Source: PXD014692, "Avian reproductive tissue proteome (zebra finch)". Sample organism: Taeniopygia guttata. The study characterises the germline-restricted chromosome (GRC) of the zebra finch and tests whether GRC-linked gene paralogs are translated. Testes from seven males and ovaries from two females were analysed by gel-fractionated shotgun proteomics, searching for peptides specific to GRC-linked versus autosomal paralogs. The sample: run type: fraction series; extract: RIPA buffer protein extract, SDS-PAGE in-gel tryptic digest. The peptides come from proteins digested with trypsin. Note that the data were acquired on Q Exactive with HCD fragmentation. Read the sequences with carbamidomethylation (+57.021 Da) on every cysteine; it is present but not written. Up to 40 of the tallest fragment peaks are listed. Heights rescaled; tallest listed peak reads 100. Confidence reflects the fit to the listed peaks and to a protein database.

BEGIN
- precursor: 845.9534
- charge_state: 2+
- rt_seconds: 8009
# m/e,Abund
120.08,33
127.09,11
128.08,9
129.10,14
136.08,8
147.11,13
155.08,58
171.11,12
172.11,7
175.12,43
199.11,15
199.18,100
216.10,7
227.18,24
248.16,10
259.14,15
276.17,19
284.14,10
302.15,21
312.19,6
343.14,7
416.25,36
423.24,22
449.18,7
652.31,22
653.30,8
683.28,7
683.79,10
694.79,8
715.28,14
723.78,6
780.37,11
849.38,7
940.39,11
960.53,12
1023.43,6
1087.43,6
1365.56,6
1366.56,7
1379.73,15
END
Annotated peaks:
147.11	y1
248.16	y2
416.25	y4
960.53	y10
199.11	b2
312.19	b3
129.10	y1-18
171.11	a2
120.08	F immonium
Peptide: TPIGSFQGSLSSLPATK
Confidence: 0.90
Close rivals: -
Chemical formula: C75H123N19O25
Explained intensity: 23%